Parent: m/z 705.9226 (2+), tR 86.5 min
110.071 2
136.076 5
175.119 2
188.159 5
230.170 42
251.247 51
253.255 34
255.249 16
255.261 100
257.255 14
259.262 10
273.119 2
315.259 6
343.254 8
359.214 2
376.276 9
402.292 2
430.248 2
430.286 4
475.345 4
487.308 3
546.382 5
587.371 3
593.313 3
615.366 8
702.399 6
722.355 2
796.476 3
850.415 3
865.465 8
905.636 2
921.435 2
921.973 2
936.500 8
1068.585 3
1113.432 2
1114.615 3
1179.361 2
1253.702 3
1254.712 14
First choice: [TMT6plex]-LSGQSYAVK[TMT6plex]
Match confidence: 0.99
Mods: a TMT 6/10/11-plex tag on the N-terminus and a TMT 6/10/11-plex tag on K9; Chemical formula: C58[13C]8H109N13[15N]2O18; Calculated monoisotopic mass: 1409.8284 Da; Precursor error: +1.6 ppm; Explained intensity: 32%; Backbone bonds with an ion: 8 of 8; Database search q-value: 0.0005; From protein: Ribosomal protein S6 kinase (MGAL_10B027742, A0A8B6C8G8); Protein positions: 436-444
Identified fragments: 136.076 is Y immonium | 230.170 is cleaved tag | 273.119 is int SGQ | 315.259 is a1 | 343.254 is b1 | 376.276 is y1 | 402.292 is a2 | 430.286 is b2 | 475.345 is y2 | 487.308 is b3 | 546.382 is y3 | 587.371 is a4 | 615.366 is b4 | 702.399 is b5 | 796.476 is y5 | 865.465 is b6 | 936.500 is b7 | 1068.585 is y8

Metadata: The origin of the sample is Mytilus galloprovincialis. Peptides were generated by digestion with trypsin. The peptides were measured on LTQ Orbitrap Elite.